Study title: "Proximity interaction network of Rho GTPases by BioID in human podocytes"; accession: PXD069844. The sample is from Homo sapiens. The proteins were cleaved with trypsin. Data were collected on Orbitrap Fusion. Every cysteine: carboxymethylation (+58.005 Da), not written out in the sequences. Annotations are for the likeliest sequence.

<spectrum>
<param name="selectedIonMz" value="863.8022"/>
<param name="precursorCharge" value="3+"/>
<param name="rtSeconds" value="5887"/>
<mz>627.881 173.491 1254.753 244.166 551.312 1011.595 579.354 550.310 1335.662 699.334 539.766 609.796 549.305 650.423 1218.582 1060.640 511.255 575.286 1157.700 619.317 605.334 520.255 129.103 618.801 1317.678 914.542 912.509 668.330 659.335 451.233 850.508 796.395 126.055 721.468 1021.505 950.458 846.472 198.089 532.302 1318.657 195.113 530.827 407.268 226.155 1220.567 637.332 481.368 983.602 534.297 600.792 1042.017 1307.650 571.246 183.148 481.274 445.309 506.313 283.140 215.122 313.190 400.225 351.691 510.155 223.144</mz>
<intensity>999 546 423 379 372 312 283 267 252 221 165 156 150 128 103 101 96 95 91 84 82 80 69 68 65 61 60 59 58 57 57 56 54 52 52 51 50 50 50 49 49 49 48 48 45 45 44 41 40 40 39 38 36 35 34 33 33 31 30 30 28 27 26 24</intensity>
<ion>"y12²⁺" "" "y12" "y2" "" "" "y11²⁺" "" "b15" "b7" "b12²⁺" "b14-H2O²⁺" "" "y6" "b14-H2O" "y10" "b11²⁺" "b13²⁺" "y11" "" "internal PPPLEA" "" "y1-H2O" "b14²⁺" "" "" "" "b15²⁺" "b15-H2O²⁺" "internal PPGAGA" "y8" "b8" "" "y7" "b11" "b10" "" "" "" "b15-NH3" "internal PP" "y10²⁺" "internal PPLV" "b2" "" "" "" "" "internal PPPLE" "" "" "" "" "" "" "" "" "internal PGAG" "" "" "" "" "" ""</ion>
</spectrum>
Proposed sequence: KPASDEAPPGAGASVPPPLEAPPLVPK
Posterior probability: 0.98
Also possible: none close
Mods: none
Precursor error: -0.1 ppm
Matched intensity: 61%
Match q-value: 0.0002
Protein's organism: Homo sapiens